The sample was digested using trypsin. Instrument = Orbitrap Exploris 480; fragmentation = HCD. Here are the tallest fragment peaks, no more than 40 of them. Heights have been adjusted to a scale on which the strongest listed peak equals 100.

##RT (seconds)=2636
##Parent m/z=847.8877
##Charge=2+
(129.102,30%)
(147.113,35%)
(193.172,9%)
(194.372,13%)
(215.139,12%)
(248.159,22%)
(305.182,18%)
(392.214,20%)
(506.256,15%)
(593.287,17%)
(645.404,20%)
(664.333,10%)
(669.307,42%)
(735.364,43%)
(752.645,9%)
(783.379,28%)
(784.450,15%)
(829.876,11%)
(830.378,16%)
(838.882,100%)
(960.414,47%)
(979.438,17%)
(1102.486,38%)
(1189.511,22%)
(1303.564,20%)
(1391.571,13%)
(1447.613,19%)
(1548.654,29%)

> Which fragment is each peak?
147.113 is y1 +K | 248.159 is y2 +T | 305.182 is y3 +G | 392.214 is y4 +S | 506.256 is y5 +N | 593.287 is y6 +S | 664.333 is y7 +A | 735.364 is y8 +A | 979.438 is y10 +ED | 669.307 is y13²⁺ +AMR | 783.379 is y15²⁺ +LD | 960.414 is b8 | 1102.486 is b10 +AA | 1189.511 is b11 +S | 1303.564 is b12 +N | 1447.613 is b14 +SG | 1548.654 is b15 +T | 129.102 is y1-H2O | 215.139 is a2 | 838.882 is precursor-H2O²⁺

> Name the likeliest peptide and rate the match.
ELDAMREDAASNSGTK, probability 0.99

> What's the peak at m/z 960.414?
The ion b8 accounts for m/z 960.414: the first 8 residues (ELDAMRED), charge 1+.

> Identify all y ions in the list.
y1, y2, y3, y4, y5, y6, y7, y8, y10, y13 and y15.